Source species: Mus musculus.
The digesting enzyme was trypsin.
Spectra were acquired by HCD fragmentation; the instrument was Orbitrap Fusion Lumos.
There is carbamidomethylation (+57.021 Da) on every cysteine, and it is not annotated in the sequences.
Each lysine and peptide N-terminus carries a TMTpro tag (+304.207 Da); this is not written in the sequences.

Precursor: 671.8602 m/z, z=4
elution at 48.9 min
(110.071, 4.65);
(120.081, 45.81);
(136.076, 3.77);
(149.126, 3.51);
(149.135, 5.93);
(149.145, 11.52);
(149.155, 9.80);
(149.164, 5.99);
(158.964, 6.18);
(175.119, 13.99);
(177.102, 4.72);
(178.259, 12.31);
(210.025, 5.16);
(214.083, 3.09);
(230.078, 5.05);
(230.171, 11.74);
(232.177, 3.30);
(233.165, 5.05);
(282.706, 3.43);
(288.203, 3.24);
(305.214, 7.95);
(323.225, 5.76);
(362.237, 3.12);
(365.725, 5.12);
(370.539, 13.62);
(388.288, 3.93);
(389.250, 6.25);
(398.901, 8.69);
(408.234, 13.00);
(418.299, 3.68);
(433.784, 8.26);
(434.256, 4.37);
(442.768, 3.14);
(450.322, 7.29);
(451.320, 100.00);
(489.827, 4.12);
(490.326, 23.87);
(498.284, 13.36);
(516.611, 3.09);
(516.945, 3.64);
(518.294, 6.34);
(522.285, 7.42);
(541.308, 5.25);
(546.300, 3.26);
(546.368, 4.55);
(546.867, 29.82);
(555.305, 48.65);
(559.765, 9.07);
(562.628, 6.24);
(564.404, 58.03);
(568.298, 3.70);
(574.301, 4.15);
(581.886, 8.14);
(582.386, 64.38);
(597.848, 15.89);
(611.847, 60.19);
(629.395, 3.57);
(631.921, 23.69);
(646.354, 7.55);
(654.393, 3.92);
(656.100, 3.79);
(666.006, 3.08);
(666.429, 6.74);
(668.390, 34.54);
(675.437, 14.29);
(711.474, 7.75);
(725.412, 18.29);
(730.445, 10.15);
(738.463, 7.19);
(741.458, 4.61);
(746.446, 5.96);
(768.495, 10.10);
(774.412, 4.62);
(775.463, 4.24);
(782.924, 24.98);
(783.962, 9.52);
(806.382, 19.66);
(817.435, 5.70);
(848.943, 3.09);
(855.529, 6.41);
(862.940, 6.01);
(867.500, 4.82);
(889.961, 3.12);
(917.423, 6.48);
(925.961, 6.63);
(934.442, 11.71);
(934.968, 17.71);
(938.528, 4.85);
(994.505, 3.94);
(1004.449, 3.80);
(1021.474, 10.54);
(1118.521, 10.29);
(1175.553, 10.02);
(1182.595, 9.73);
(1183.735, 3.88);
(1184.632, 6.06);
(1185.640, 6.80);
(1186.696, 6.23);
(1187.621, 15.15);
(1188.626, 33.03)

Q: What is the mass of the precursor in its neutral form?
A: (m/z − 1.00728) × 4 = 2683.412 Da.

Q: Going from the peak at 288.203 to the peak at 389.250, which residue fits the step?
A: Observed difference: 101.047. Matching residue: threonine (T). Residue mass: 101.048.

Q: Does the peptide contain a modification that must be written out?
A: Negative.

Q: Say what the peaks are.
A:
175.119: y1
288.203: y2
389.250: y3
518.294: y4
646.354: y5
806.382: y6
934.442: y7
1021.474: y8
1118.521: y9
559.765: y9++
1175.553: y10
433.784: b2++
490.326: b3++
546.867: b4++
582.386: b5++
631.921: b6++
675.437: b7++
783.962: b9++
917.423: y7-NH3
1004.449: y8-NH3
666.429: b7-H2O++
746.446: b8-H2O++
867.500: b11-NH3++
305.214: cleaved tag

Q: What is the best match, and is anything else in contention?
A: KEIIAVSCGPSQCQETIR
Posterior probability: 90%